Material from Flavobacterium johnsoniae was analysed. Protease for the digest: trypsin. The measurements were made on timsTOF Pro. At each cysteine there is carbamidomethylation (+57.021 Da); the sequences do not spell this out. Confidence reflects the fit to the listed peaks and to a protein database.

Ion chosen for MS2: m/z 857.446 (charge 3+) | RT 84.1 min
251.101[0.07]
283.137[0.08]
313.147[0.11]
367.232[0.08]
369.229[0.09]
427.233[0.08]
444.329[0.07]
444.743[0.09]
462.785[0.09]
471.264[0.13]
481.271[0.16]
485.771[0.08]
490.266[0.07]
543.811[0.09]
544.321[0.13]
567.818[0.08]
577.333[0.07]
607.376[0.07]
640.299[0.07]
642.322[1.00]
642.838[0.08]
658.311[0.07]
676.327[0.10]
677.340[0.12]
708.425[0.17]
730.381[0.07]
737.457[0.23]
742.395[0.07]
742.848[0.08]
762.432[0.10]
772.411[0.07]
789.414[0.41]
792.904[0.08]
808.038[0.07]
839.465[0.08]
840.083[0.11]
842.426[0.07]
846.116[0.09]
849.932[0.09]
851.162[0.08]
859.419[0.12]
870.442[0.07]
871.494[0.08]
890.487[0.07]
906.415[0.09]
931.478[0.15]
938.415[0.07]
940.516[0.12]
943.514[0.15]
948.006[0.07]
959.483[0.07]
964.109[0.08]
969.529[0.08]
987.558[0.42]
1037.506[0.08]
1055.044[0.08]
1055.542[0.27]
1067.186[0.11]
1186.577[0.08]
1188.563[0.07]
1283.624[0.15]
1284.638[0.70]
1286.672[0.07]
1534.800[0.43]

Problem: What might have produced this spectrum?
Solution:
- YSPNTIIVVVSNPMDTMTYLALK, probability 99%

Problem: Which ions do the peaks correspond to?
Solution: 607.376 (y5); 708.425 (y6); 839.465 (y7); 940.516 (y8); 1055.542 (y9); 1186.577 (y10); 1283.624 (y11); 642.322 (y11^2); 742.848 (y13^2); 948.006 (y17^2); 251.101 (b2); 676.327 (b6); 789.414 (b7); 987.558 (b9); 658.311 (b6-18); 969.529 (b9-18); 313.147 (internal PNT)

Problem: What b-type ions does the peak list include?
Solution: b2, b6, b7 and b9.

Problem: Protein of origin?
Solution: Malate dehydrogenase (mdh, A5FHP3), residues 109 to 131.